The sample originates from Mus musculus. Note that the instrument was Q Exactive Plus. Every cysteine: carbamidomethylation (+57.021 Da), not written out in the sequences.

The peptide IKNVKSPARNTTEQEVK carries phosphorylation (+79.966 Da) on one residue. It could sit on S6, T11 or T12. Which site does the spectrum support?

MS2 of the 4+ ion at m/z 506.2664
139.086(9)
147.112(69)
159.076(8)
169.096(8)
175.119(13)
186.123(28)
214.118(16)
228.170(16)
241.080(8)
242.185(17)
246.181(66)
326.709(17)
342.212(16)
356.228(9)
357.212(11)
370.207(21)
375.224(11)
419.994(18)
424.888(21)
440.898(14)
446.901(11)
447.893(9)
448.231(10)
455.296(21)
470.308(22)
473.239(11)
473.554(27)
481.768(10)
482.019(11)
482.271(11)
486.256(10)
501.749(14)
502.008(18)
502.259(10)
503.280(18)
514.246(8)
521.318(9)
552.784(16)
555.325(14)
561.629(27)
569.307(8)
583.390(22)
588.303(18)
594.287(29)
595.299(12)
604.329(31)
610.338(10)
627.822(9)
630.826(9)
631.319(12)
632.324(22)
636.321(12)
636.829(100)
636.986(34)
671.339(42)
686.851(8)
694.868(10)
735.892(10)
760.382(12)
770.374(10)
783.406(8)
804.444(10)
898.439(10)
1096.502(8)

The location is S6: IKNVKS[Phospho]PARNTTEQEVK. The observation of y11+++ at 424.888, y9++ at 552.784 and y10++ at 588.303 is consistent with S6 and inconsistent with T11. It is S6, and not T12, that fits y11+++ at 424.888, y10++ at 588.303 and y11++ at 636.829.

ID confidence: 0.98
Labelled peaks:
ion	m/z
y1	147.112
int PA	169.096
int NV-CO	186.123
int NV	214.118
y2-H2O	228.170
b2	242.185
y2	246.181
b6-H3PO4++	326.709
int KNV	342.212
b3	356.228
y3-H2O	357.212
y3	375.224
y11+++	424.888
b4	455.296
int KNVK	470.308
int RNTT	473.239
precursor-H3PO4++++	481.768
precursor-H3PO4++++ isotope	482.019
precursor-H3PO4++++ 2nd isotope	482.271
y4-NH3	486.256
precursor-NH3++++	502.008
precursor-NH3++++ isotope	502.259
y4	503.280
y9++	552.784
b5	583.390
y10++	588.303
y15+++	594.287
y11-H2O++	627.822
y5	632.324
y11++	636.829
y16+++	636.986
y12-H3PO4++	671.339
b12-H2O++	686.851
b13++	760.382